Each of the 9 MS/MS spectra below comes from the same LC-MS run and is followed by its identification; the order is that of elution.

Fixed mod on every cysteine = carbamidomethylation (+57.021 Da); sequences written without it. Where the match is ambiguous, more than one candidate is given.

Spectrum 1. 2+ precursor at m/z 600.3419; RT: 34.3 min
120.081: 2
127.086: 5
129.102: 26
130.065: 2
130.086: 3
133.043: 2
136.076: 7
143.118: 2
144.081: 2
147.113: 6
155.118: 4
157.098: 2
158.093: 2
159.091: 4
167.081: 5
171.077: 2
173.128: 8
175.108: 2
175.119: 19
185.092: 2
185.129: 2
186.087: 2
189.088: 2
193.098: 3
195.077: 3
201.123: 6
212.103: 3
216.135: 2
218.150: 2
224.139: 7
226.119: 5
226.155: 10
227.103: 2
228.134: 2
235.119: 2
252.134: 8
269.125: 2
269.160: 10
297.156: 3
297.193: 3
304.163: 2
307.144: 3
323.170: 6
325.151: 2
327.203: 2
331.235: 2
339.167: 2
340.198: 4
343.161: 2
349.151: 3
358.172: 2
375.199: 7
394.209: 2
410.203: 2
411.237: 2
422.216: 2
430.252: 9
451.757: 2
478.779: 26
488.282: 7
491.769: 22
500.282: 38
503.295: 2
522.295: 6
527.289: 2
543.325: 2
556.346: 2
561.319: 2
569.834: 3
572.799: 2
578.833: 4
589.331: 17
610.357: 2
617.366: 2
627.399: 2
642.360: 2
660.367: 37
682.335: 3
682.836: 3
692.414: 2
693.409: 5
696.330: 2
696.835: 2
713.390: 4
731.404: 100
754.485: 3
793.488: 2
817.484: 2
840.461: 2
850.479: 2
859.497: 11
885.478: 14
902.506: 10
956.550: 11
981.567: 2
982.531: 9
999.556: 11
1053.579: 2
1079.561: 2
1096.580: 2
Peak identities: 175.119 = y1 +R, 304.163 = y2 +E, 375.199 = y3 +A, 488.282 = y4 +L, 589.331 = y5 +T, 660.367 = y6 +A, 731.404 = y7 +A, 859.497 = y8 +K, 430.252 = y8++, 956.550 = y9 +P, 478.779 = y9++, 522.295 = y10++ +S, 157.098 = b1 +[+43.0058]-L, 158.093 = y1-NH3, 358.172 = y3-NH3, 642.360 = y6-H2O, 713.390 = y7-H2O, 226.119 = b2-H2O, 323.170 = b3-H2O, 129.102 = a1, 216.135 = a2, 167.081 = int. SP-H2O, 185.092 = int. SP, 185.129 = int. LA, 226.155 = int. PK, 297.193 = int. PKA
Interpretation: [+43.0058]-LSPKAATLAER - near certain, 99%
PTMs: carbamylation on the N-terminus | Explained intensity: 52% | Source protein: Serpin H1 (SERPINH1, P50454) | Residues: 36-46 | Measured neutral mass: 1198.669 Da

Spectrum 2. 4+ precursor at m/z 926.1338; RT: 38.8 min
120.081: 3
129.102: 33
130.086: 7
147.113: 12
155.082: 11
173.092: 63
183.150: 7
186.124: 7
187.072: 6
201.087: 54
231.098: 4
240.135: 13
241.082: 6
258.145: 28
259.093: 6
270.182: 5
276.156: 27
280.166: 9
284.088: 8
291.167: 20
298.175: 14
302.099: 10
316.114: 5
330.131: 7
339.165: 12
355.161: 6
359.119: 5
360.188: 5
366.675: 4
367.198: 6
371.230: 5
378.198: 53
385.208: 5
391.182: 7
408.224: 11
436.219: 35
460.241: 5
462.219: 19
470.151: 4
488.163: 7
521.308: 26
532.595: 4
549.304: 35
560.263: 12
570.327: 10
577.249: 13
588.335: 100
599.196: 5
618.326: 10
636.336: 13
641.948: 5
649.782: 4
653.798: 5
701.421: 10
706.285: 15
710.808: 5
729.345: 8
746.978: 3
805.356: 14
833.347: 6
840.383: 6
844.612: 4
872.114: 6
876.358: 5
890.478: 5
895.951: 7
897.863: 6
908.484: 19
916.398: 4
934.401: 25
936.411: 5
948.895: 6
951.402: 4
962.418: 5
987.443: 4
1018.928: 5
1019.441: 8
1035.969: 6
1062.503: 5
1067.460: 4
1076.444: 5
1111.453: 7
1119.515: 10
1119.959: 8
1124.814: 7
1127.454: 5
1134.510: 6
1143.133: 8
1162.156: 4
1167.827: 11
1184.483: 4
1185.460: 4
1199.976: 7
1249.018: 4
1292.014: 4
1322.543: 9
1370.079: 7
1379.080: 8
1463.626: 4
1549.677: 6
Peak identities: 147.113 = y1 +K, 276.156 = y2 +E, 391.182 = y3 +D, 462.219 = y4 +A, 577.249 = y5 +D, 706.285 = y6 +E, 805.356 = y7 +V, 934.401 = y8 +E, 1062.503 = y9 +K, 1119.515 = y10 +G, 560.263 = y10++, 710.808 = y13++ +DAD, 1549.677 = y14 +E, 1018.928 = y18++, 1076.444 = y19++ +D, 1119.959 = y20++ +S, 746.978 = y20+++, 1184.483 = y21++ +E, 1249.018 = y22++ +E, 1322.543 = y23++ +F, 1379.080 = y24++ +L, 962.418 = y25+++ +K, 1067.460 = y28+++ +ADE, 1124.814 = y30+++ +GD, 1167.827 = y31+++ +E, 201.087 = b2 +AE, 330.131 = b3 +E, 1463.626 = b13, 833.347 = b15++ +SD, 1019.441 = b18++ +DKE, 1292.014 = b23++, 129.102 = y1-H2O, 130.086 = y1-NH3, 258.145 = y2-H2O, 916.398 = y8-H2O, 1111.453 = y20-NH3++, 1370.079 = y24-H2O++, 173.092 = a2, 284.088 = int. EGD-H2O, 302.099 = int. EGD, 316.114 = int. EEG, 359.119 = int. GDAD, 371.230 = int. EKL, 120.081 = imm(F)
Interpretation: AEEGDADEKLFEESDDKEDEDADGKEVEDADEK - near certain, 99%
PTMs: none | Explained intensity: 46% | Source protein: 17S U2 SnRNP complex component HTATSF1 (HTATSF1, O43719) | Residues: 663-695 | Measured neutral mass: 3700.506 Da

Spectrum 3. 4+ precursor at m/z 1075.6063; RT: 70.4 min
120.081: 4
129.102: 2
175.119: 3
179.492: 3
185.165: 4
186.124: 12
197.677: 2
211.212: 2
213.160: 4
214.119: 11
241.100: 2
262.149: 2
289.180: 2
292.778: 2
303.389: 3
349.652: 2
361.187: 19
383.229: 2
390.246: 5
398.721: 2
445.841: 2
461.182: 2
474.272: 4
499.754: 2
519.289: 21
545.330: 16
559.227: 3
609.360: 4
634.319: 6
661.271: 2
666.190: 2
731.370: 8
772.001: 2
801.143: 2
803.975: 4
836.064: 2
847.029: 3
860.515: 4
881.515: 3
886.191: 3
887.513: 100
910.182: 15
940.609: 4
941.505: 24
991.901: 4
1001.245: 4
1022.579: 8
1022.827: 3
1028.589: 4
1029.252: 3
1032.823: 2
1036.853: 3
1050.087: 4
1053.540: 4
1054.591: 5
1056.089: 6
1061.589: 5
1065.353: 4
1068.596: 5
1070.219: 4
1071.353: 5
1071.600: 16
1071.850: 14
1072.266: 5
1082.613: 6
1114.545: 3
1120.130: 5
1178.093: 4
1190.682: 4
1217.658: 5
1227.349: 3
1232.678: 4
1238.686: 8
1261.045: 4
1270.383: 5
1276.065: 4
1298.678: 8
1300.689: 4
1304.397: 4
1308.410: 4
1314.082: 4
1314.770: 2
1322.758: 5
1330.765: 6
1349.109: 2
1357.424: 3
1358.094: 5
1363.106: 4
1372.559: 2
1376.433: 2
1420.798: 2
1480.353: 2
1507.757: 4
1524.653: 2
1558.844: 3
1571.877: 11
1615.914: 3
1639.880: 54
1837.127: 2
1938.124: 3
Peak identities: 175.119 = y1 +R, 262.149 = y2 +S, 390.246 = y3 +K, 519.289 = y4 +E, 634.319 = y5 +D, 731.370 = y6 +P, 941.505 = y8 +PL, 1054.591 = y9 +I, 1217.658 = y10 +Y, 1571.877 = y13 +QLI, 1330.765 = y23++, 887.513 = y23+++, 1001.245 = y26+++ +IID, 214.119 = b2 +NV, 361.187 = b3 +F, 474.272 = b4 +I, 1298.678 = b12, 1639.880 = b15 +IID, 910.182 = b25+++, 1082.613 = b29+++, 1261.045 = b34+++, 1068.596 = b10-H2O, 186.124 = a2, 1071.353 = precursor-NH3++++, 120.081 = imm(F), 1071.600 = precursor-NH3++++ M+1, 1071.850 = precursor-NH3++++ M+2
Interpretation: NVFIIGATNRPDIIDPAILRPGRLDQLIYIPLPDEKSR - very likely, 90%
PTMs: none | Explained intensity: 59% | Source protein: Transitional endoplasmic reticulum ATPase (VCP, P55072) | Residues: 616-653 | Measured neutral mass: 4298.396 Da

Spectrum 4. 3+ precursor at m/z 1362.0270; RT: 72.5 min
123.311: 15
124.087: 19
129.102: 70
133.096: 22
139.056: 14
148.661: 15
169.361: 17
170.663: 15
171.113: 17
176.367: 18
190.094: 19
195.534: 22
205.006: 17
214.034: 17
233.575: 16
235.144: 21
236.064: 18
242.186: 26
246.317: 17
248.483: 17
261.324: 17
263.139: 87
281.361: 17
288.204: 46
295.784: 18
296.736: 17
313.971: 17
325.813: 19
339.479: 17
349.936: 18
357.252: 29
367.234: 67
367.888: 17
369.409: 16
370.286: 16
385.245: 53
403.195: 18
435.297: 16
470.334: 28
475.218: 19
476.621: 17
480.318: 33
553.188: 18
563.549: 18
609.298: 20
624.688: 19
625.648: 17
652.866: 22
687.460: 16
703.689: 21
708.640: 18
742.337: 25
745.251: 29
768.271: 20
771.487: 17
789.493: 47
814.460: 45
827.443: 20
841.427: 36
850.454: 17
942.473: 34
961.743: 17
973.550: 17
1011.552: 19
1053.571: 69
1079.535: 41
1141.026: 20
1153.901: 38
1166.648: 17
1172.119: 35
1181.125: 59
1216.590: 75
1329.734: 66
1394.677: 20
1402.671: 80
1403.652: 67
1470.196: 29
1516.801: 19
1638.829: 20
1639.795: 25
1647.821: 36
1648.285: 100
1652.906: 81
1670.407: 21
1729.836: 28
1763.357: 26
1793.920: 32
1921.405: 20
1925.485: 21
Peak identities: 288.204 = y2 +LR, 841.427 = y6, 942.473 = y7 +T, 1079.535 = y8 +H, 1216.590 = y9 +H, 1402.671 = y10 +W, 1647.821 = y26++, 171.113 = b2 +GI, 385.245 = b4 +LT, 789.493 = b7 +LKY, 367.234 = b4-H2O, 480.318 = b5-H2O, 771.487 = b7-H2O, 652.866 = b12-H2O++, 357.252 = a4
Interpretation: GILTLKYPIEHGIITNWDDMEKIWHHTFYNELR picked at isotope +1 - very likely, 85%; GILTLKYPIEHGIITN[+0.9840]WDDMEKIWHHTFYNELR - long shot, 5%
Either deamidation, or the instrument picked a heavier isotope.
PTMs: none | Explained intensity: 25% | Measured neutral mass: 4083.059 Da (M+1 peak)

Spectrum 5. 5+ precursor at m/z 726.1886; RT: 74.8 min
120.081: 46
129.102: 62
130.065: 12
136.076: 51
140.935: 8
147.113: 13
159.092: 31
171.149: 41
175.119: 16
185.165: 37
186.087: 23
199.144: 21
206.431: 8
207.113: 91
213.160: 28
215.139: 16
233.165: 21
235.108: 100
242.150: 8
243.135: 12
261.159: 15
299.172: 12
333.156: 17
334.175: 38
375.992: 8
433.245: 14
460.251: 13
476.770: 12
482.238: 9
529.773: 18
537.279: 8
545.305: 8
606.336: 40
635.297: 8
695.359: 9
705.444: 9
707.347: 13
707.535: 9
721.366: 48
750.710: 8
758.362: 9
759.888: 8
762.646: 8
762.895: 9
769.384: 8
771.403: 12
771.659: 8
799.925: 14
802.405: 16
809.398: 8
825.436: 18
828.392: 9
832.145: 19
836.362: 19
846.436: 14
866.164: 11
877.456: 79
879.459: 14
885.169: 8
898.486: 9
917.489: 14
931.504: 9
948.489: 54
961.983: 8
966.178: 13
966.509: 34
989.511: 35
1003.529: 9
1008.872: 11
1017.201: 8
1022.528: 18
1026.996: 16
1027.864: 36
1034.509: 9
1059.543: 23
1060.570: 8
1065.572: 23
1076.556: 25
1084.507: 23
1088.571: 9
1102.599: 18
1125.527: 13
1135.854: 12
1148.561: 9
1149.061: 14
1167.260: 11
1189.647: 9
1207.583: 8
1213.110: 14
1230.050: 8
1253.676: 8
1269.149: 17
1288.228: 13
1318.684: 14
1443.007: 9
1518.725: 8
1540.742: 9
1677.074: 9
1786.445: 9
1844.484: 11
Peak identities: 147.113 = y1 +K, 460.251 = y5, 836.362 = y8 +DTC, 1026.996 = y17++, 1084.507 = y18++ +D, 1148.561 = y19++ +K, 1269.149 = y21++ +LK, 846.436 = y21+++, 1318.684 = y22++ +V, 879.459 = y22+++, 966.178 = y24+++ +FL, 1008.872 = y25+++ +Q, 1027.864 = y26+++ +G, 1065.572 = y27+++ +L, 235.108 = b2 +AY, 334.175 = b3 +V, 433.245 = b4 +V, 129.102 = y1-H2O, 1059.543 = y10-H2O, 207.113 = a2, 299.172 = int. LGQ, 333.156 = int. GQF, 120.081 = imm(F), 136.076 = imm(Y), 159.092 = imm(W), 966.509 = y24+++ M+1, 1149.061 = y19++ M+1
Interpretation: AYVVLGQFLVLKKDEDLFREWLKDTCGANAK - very likely, 90%
PTMs: only the fixed ones | Explained intensity: 41% | Source protein: Barrier-to-autointegration factor (BANF1, O75531) | Residues: 42-72 | Measured neutral mass: 3625.907 Da

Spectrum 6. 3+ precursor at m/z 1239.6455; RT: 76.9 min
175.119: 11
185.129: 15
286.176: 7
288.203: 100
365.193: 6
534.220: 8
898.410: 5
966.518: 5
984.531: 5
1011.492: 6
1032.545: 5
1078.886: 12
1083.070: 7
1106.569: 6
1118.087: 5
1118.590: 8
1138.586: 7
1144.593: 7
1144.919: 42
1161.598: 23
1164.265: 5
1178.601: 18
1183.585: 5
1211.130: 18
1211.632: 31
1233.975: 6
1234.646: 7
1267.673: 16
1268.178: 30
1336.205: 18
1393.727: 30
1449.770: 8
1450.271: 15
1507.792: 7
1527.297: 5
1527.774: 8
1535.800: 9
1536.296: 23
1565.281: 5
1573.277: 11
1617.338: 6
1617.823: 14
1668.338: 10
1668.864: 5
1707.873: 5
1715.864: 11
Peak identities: 175.119 = y1 +R, 288.203 = y2 +L, 966.518 = y18++, 1118.087 = y21++ +ATM, 1161.598 = y22++ +S, 1211.130 = y23++ +V, 1267.673 = y24++ +L, 1336.205 = y25++ +H, 1449.770 = y27++ +LN, 1535.800 = y29++ +GD, 1617.338 = y30++ +Y, 185.129 = b2 +LA, 286.176 = b3 +T, 1183.585 = b11, 1707.873 = y32-NH3++, 1233.975 = precursor-NH3+++, 365.193 = int. LNH, 534.220 = int. PTYGD, 1118.590 = y21++ M+1, 1211.632 = y23++ M+1, 1268.178 = y24++ M+1, 1450.271 = y27++ M+1, 1536.296 = y29++ M+1
Interpretation: LATPTYGDLNHLVSATMSGVTTSLRFPGQLNADLR - very likely, 90%
PTMs: none | Explained intensity: 61% | Source protein: Tubulin beta-3 chain (TUBB3, Q13509) | Residues: 217-251 | Measured neutral mass: 3715.915 Da

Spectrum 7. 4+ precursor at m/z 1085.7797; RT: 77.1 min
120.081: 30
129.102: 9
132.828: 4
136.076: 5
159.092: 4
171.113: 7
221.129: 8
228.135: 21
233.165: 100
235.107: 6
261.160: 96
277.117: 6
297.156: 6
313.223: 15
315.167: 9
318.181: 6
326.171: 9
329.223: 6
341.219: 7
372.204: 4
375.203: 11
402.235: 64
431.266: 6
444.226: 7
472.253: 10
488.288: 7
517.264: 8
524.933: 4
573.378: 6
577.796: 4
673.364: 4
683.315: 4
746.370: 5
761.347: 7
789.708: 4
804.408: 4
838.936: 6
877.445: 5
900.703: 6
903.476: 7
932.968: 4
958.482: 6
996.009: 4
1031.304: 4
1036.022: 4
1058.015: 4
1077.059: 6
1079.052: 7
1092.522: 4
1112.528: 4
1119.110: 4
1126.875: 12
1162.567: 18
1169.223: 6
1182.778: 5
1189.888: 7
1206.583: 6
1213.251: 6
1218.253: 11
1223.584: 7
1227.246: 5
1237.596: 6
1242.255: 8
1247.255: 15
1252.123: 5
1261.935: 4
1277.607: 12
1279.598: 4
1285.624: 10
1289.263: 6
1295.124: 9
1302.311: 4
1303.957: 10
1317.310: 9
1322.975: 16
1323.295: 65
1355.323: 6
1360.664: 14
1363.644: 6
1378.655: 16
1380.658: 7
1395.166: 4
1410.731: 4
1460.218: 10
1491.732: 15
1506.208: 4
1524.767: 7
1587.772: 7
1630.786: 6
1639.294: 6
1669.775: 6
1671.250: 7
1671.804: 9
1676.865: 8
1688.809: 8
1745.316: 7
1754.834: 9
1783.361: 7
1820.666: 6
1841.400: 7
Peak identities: 402.235 = y4, 517.264 = y5 +D, 673.364 = y6 +R, 804.408 = y7 +M, 903.476 = y8 +V, 1162.567 = y10 +CV, 1277.607 = y11 +D, 1378.655 = y12 +T, 1491.732 = y13 +L, 746.370 = y13++, 1676.865 = y15 +GK, 838.936 = y15++, 996.009 = y17++ +QW, 1223.584 = y20++ +YYE, 1587.772 = y26++, 1092.522 = y27+++ +T, 1688.809 = y28++ +T, 1169.223 = y29+++ +E, 1218.253 = y30+++ +F, 1247.255 = y31+++ +S, 1303.957 = y33+++ +GL, 1322.975 = y34+++ +G, 1360.664 = y35+++ +I, 261.160 = b2 +LF, 431.266 = b4 +IG, 488.288 = b5 +G, 1669.775 = b28++, 129.102 = y1-H2O, 233.165 = a2, 171.113 = int. IG, 228.135 = int. IGG, 235.107 = int. SF, 277.117 = int. FE, 315.167 = int. GGLS, 318.181 = int. FIG, 341.219 = int. IGGL, 372.204 = int. WGK, 375.203 = int. FIGG, 120.081 = imm(F), 136.076 = imm(Y), 159.092 = imm(W)
Interpretation: LFIGGLSFETTEESLRNYYEQWGKLTDCVVMRDPASK - near certain, 99%
PTMs: only the fixed ones | Explained intensity: 58% | Source protein: Heterogeneous nuclear ribonucleoproteins A2/B1 (HNRNPA2B1, P22626) | Residues: 23-59 | Measured neutral mass: 4339.090 Da

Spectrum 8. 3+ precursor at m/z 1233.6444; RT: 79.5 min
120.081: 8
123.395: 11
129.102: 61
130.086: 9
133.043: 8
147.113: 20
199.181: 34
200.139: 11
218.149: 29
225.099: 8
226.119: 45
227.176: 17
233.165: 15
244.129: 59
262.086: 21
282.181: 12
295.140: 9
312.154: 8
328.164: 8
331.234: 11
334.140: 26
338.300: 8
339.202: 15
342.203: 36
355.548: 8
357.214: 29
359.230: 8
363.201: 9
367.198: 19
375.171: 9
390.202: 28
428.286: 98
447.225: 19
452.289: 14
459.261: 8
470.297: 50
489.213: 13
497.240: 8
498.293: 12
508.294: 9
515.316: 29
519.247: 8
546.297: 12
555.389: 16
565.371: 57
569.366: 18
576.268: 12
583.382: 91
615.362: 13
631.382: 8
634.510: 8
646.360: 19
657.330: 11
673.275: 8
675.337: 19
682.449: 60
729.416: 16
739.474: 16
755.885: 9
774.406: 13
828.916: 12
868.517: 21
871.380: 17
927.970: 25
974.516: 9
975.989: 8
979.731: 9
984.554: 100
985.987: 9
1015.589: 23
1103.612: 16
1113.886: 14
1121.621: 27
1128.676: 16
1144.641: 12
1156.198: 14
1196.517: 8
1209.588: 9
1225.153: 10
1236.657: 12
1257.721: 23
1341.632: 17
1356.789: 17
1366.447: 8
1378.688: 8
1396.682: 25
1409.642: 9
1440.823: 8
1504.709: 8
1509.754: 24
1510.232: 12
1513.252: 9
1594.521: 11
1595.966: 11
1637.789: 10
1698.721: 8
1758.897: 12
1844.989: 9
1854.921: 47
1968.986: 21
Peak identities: 147.113 = y1 +K, 218.149 = y2 +A, 331.234 = y3 +L, 428.286 = y4 +P, 515.316 = y5 +S, 646.360 = y6 +M, 984.554 = y9 +PQI, 1121.621 = y10 +H, 1236.657 = y11 +D, 1396.682 = y12 +C, 1509.754 = y13 +I, 828.916 = y14++ +F, 1854.921 = y16 +PT, 927.970 = y16++, 1968.986 = y17 +N, 227.176 = b2 +LL, 342.203 = b3 +D, 470.297 = b4 +K, 583.382 = b5 +L, 682.449 = b6 +V, 739.474 = b7 +G, 868.517 = b8 +E, 1015.589 = b9 +F, 508.294 = b9++, 1128.676 = b10 +L, 1257.721 = b11 +E, 1356.789 = b12 +V, 729.416 = b13++ +T, 1844.989 = b16 +CIN, 129.102 = y1-H2O, 130.086 = y1-NH3, 200.139 = y2-H2O, 498.293 = y5-NH3, 1103.612 = y10-H2O, 975.989 = y17-H2O++, 452.289 = b4-H2O, 565.371 = b5-H2O, 199.181 = a2, 555.389 = a5, 226.119 = int. PQ, 244.129 = int. DK, 262.086 = int. TC, 282.181 = int. PLA, 334.140 = int. GEF, 339.202 = int. PQI, 357.214 = int. LDK, 375.171 = int. TCI, 390.202 = int. EFL, 447.225 = int. GEFL, 459.261 = int. PTFI, 489.213 = int. TCIN, 519.247 = int. EFLE, 120.081 = imm(F), 133.043 = imm(C(cam))
Interpretation: LLDKLVGEFLEVTCINPTFICDHPQIMSPLAK - near certain, 99%
PTMs: only the fixed ones | Explained intensity: 75% | Source protein: Lysine--tRNA ligase (KARS1, Q15046) | Residues: 443-474 | Measured neutral mass: 3697.911 Da

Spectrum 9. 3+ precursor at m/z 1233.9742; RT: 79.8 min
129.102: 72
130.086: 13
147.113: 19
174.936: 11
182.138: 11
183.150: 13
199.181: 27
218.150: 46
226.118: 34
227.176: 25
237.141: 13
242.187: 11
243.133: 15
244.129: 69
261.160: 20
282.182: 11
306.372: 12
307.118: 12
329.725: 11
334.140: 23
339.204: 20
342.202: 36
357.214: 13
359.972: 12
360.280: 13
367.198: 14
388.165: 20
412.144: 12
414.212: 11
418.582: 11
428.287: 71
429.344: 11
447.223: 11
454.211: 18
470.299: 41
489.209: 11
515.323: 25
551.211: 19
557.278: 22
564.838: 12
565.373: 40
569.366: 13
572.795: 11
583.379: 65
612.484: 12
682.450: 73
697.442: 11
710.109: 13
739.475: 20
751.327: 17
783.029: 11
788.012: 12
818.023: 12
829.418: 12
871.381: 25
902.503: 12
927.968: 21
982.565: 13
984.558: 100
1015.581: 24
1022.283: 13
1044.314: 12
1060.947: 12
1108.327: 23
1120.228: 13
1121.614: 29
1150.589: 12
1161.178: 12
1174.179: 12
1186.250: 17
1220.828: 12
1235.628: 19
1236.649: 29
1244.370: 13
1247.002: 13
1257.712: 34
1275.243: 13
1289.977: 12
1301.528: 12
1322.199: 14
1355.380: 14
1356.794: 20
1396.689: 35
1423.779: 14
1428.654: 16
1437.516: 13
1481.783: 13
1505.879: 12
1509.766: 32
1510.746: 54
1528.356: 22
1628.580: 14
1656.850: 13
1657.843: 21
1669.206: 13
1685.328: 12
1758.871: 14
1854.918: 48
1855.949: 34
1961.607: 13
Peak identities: 147.113 = y1 +K, 218.150 = y2 +A, 428.287 = y4 +PL, 515.323 = y5 +S, 984.558 = y9, 1121.614 = y10 +H, 1236.649 = y11 +D, 1396.689 = y12 +C, 1509.766 = y13 +I, 1656.850 = y14 +F, 1854.918 = y16 +PT, 927.968 = y16++, 227.176 = b2 +LL, 342.202 = b3 +D, 470.299 = b4 +K, 583.379 = b5 +L, 682.450 = b6 +V, 739.475 = b7 +G, 1015.581 = b9 +EF, 564.838 = b10++ +L, 1257.712 = b11 +E, 1356.794 = b12 +V, 129.102 = y1-H2O, 130.086 = y1-NH3, 565.373 = b5-H2O, 199.181 = a2, 226.118 = int. PQ, 242.187 = int. KL, 243.133 = int. LE, 244.129 = int. DK, 261.160 = int. FL, 282.182 = int. PLA, 334.140 = int. GEF, 339.204 = int. PQI, 357.214 = int. LDK, 388.165 = int. CIN, 447.223 = int. GEFL, 557.278 = int. PQIMS, 1657.843 = y14 M+1
Interpretation: LLDKLVGEFLEVTCINPTFICDHPQIMSPLAK picked at isotope +1 - very likely, 85%
PTMs: only the fixed ones | Explained intensity: 59% | Source protein: Lysine--tRNA ligase (KARS1, Q15046) | Residues: 443-474 | Measured neutral mass: 3698.901 Da (M+1 peak)

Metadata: Origin (species): Homo sapiens. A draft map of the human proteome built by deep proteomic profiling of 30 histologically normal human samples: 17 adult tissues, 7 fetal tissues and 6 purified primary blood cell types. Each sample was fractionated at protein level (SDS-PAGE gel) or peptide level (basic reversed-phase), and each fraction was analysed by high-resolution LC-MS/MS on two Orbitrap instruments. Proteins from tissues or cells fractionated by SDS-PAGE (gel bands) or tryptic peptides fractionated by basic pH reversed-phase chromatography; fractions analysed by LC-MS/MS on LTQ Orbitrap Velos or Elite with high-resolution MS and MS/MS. Sample conditions: clinical group: histologically normal; time: fetal; material: ovary; extract: basic reversed-phase peptide fractionation; method: basic reversed-phase fractionation, LTQ Orbitrap Elite; fraction: 03. The protease here was trypsin. These are HCD spectra.